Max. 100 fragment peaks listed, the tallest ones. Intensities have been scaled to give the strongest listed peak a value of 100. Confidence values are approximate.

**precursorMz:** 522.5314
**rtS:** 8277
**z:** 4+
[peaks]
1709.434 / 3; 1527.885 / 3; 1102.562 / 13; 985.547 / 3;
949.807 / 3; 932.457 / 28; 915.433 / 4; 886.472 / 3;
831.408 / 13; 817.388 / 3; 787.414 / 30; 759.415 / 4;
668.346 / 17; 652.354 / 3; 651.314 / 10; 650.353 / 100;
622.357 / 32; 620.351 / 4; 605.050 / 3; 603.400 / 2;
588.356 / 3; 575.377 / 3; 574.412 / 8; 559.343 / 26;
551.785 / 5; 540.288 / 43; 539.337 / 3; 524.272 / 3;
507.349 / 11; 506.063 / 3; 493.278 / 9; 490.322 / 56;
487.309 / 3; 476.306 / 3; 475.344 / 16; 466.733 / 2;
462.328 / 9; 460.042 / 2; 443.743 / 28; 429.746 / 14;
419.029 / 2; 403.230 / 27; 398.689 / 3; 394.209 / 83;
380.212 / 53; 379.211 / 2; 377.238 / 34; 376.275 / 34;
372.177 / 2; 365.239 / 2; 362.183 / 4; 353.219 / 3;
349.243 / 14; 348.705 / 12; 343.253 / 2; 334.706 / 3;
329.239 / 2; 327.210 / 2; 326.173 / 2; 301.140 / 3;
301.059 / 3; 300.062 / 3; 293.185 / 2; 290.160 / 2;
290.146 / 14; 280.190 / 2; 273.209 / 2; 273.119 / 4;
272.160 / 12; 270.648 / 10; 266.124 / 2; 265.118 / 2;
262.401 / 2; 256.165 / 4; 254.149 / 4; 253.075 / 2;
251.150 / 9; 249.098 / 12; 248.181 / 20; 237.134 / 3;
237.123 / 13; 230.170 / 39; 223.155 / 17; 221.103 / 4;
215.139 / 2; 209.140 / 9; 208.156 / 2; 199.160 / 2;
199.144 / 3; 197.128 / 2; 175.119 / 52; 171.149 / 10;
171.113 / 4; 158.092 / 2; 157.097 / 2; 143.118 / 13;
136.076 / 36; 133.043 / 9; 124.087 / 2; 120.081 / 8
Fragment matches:
mz,ion
175.119,y1
290.146,y2
403.230,y3
540.288,y4
270.648,y4++
668.346,y5
831.408,y6
932.457,y7
466.733,y7++
1102.562,y9
551.785,y9++
377.238,b1
490.322,b2
650.353,b3
787.414,b4
394.209,b4++
886.472,b5
443.743,b5++
985.547,b6
493.278,b6++
158.092,y1-NH3
273.119,y2-NH3
651.314,y5-NH3
915.433,y7-NH3
349.243,a1
462.328,a2
622.357,a3
759.415,a4
143.118,GI-CO internal
157.097,VG internal
171.113,GI internal
171.149,VV-CO internal
197.128,IT-H2O internal
199.144,VV internal
209.140,HV-CO internal
215.139,IT internal
223.155,HI-CO internal
237.123,TY-CO internal
237.134,HV internal
251.150,HI internal
254.149,GIT-H2O internal
256.165,VVG internal
265.118,TY internal
266.124,QH internal
272.160,GIT internal
379.211,QHI internal
120.081,immonium F
133.043,immonium C(cam)
136.076,immonium Y
230.170,whole tag
Top candidate: (tmt)-FIC(cam)HVVGITYQHIDR
Estimated probability: 0.99
PTMs: a TMT 6/10/11-plex tag on the N-terminus and carbamidomethylation on C3; Calculated mass: 2086.0985 Da; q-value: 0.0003; Protein match: Eukaryotic translation initiation factor 3 subunit K (EIF3K, Q9UBQ5); Measured neutral mass: 2086.096 Da; Order not fixed by the main ion series: G7-I8

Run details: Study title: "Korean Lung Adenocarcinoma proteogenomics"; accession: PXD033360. The sample was obtained from Homo sapiens. Digestion: trypsin. The fragmentation method was HCD, and the measurements were made on Q Exactive.